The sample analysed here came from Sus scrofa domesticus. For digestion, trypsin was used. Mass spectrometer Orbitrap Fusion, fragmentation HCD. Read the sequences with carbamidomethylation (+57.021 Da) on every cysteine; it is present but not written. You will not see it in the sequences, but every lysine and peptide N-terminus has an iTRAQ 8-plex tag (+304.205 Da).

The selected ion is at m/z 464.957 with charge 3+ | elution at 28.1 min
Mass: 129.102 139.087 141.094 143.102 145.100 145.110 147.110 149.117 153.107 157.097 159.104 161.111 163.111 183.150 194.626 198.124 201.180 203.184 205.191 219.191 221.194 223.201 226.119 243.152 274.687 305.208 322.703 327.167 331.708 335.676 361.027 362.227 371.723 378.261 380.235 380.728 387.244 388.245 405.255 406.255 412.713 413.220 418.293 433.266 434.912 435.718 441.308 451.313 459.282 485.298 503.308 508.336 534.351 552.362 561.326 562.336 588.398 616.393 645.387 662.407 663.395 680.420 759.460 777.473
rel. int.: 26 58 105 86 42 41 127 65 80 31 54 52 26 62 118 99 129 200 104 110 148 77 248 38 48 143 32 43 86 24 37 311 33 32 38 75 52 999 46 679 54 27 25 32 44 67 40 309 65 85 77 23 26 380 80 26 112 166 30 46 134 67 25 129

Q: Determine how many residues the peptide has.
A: 7 residues in total.

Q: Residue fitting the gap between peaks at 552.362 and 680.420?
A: The distance between the peaks is 128.058, which fits the residue mass of glutamine (Q), 128.059.

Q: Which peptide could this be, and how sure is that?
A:
* TPIPQTK (very high, 99%)

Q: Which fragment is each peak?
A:
305.208 → cleaved tag
331.708 → y3-H2O(2+)
378.261 → a1
380.235 → y4-H2O(2+)
380.728 → y4-NH3(2+)
406.255 → b1
451.313 → y1
459.282 → precursor-NH3(3+)
485.298 → b2-H2O
503.308 → b2
534.351 → y2-H2O
552.362 → y2
588.398 → a3
616.393 → b3
662.407 → y3-H2O
663.395 → y3-NH3
680.420 → y3
759.460 → y4-H2O
777.473 → y4

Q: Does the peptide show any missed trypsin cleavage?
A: It has none.

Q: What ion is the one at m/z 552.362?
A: The signal at m/z 552.362 is annotated y2: the last 2 residues (TK), charge 1+.

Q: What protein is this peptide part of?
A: Titin (A0A480SN35), residues 17168 to 17174 (other genes whose proteins hold it: 19).

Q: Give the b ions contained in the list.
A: b1, b2 and b3.